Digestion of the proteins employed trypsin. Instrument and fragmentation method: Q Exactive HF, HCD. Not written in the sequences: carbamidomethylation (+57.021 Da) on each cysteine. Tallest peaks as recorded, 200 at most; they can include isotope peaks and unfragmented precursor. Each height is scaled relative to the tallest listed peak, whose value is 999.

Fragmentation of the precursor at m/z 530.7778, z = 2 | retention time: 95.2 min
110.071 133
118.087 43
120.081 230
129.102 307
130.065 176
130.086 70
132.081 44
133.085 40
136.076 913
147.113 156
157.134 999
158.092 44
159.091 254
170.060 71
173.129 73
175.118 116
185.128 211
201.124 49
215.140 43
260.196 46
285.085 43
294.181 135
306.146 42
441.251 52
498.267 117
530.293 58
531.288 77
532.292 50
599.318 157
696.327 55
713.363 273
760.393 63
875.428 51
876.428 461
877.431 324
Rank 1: ALYNTGFFK
How sure: very high
Other candidates: none found
Precursor error: +2.0 ppm | Intensity explained: 75% | Measured neutral mass: 1059.541 Da | Order taken from the database: A1-L2
What each peak is: 147.113 = y1 +K, 294.181 = y2 +F, 441.251 = y3 +F, 498.267 = y4 +G, 599.318 = y5 +T, 713.363 = y6 +N, 876.428 = y7 +Y, 185.128 = b2 +AL, 129.102 = y1-H2O, 130.086 = y1-NH3, 696.327 = y6-NH3, 157.134 = a2, 306.146 = TGF internal, 120.081 = imm F, 136.076 = imm Y, 877.431 = y7 isotope